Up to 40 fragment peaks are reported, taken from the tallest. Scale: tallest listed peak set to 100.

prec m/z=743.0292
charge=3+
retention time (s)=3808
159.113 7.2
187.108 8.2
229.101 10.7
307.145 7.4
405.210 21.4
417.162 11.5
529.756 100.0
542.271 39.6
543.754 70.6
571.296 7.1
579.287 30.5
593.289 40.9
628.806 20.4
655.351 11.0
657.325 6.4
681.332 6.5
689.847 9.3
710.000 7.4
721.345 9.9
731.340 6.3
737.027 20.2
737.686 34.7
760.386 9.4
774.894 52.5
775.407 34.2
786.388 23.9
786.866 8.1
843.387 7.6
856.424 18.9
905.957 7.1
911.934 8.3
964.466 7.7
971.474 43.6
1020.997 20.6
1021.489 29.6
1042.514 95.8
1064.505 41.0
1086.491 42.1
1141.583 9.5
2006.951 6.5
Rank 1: VSDDVYRNHVAGQMLHGGGSK
Confidence in the match: 99%
Modified residues: none
Elemental formula: C93H147N31O31S
Calculated monoisotopic mass: 2226.0600 Da
Error: +2.6 ppm
Share of listed intensity explained: 68%
From protein: Carnitine O-acetyltransferase (Crat, P47934)
Position in protein: 295-315
Organism: Mus musculus
Precursor neutral mass: 2226.066 Da
Residues the ladder does not order: R7-H9, G17-K21
Peak identities:
a2	159.113
b2	187.108
y5	405.210
b4	417.162
y6	542.271
b9(2+)	543.754
y12(2+)	571.296
b10(2+)	593.289
b11(2+)	628.806
y7	655.351
b12(2+)	657.325
b13(2+)	721.345
prec-H2O(3+)	737.027
y15(2+)	774.894
y8	786.388
b14(2+)	786.866
y16(2+)	856.424
y17(2+)	905.957
b16(2+)	911.934
y10	971.474
y19(2+)	1020.997
y11	1042.514
y20(2+)	1064.505
b9	1086.491
y12	1141.583

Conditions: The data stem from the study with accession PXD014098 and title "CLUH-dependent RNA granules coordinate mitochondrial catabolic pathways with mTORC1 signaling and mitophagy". Sample source (organism): Mus musculus. Sample conditions: material: primary hepatocytes; genotype: liver-specific Cluh knockout. Proteins were proteolysed with trypsin. MS/MS on Q Exactive, fragmentation by HCD.